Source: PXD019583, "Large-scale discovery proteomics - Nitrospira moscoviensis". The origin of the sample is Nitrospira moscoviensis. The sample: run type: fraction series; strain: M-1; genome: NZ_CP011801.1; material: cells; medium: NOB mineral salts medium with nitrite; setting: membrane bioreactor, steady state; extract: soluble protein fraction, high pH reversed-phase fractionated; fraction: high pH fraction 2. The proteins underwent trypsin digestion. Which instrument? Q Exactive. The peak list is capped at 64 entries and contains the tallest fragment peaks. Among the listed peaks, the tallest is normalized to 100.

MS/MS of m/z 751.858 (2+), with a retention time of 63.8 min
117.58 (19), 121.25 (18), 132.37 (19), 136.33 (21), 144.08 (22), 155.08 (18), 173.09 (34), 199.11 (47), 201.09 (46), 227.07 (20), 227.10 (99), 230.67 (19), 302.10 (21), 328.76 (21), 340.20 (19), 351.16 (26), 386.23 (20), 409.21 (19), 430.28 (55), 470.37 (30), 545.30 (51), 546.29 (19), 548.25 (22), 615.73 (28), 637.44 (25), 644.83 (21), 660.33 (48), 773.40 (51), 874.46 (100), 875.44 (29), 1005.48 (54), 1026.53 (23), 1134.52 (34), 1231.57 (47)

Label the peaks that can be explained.
430.28 y4, 545.30 y5 +D, 660.33 y6 +D, 773.40 y7 +I, 874.46 y8 +T, 1005.48 y9 +M, 1134.52 y10 +E, 1231.57 y11 +P, 201.09 b2 +EA, 351.16 b4-H2O, 173.09 a2, 302.10 internal DDA

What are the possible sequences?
{"EAAPEMTIDDALAR": "99%"}

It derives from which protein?
Polynucleotide adenylyltransferase region (NITMOv2_3747, A0A0K2GGP4), residues 109 to 122.

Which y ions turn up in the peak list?
y4, y5, y6, y7, y8, y9, y10 and y11.

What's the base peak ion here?
That's y8 at m/z 874.46, in other words the last 8 residues (TIDDALAR), charge 1+.